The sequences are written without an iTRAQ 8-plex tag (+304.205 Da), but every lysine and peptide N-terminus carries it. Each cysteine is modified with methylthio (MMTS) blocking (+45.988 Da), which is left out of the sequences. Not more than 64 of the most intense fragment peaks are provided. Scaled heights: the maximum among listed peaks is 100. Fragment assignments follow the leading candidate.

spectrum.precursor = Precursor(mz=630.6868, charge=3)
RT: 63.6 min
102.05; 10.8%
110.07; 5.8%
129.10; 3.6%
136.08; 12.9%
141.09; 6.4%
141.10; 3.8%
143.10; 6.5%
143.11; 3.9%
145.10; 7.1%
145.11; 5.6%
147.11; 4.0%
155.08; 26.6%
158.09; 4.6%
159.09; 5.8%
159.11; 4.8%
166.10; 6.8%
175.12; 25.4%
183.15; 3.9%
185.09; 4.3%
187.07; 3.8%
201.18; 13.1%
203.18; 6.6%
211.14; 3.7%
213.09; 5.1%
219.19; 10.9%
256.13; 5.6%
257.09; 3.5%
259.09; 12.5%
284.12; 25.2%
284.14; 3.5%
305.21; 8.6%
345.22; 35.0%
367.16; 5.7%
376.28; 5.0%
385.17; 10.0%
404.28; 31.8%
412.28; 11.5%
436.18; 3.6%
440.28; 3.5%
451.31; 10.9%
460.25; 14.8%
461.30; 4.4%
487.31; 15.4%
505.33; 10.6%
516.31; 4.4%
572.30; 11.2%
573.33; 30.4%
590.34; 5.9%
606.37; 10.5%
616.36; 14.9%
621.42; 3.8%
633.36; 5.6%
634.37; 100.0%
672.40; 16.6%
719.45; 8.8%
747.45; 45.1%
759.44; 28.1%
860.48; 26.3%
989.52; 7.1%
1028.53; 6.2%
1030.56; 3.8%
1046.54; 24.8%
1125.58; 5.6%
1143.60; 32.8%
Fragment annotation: 102.05 Imm-E, 155.08 PG internal, 158.09 y1-NH3, 175.12 y1, 183.15 IP-CO internal, 187.07 GE internal, 211.14 IP internal, 284.12 PGE internal, 345.22 y3, 376.28 a1, 385.17 PGET internal, 404.28 b1, 460.25 y4, 487.31 b2-H2O, 505.33 b2, 572.30 y11²⁺, 573.33 y5, 606.37 a3, 616.36 b3-H2O, 634.37 b3, 672.40 y6, 719.45 a4, 747.45 b4, 759.44 y7, 860.48 y8, 989.52 y9, 1028.53 y10-H2O, 1030.56 b7, 1046.54 y10, 1125.58 y11-H2O, 1143.60 y11
Top hit: VTEIPGETSVLDAVR (0.99)
Precursor error: -1.4 ppm
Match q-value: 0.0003

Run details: The sample was prepared from Triticum aestivum. Near-isogenic wheat lines differing at the drought tolerance QTL qDSI.4B.1 on chromosome 4BS (tolerant versus susceptible isolines) were grown under well-watered or drought stress conditions, and flag leaves were sampled 7 days after anthesis. Leaf proteomes were compared by iTRAQ 8-plex labelling to find proteins behind the tolerance, with three biological replicates. Experimental condition: strain: near-isogenic line pair qDSI.4B.1-8; material: flag leaf; time: 7 days after anthesis; fraction: 8. The protein sample was treated with trypsin for digestion. Acquisition instrument: Q Exactive HF.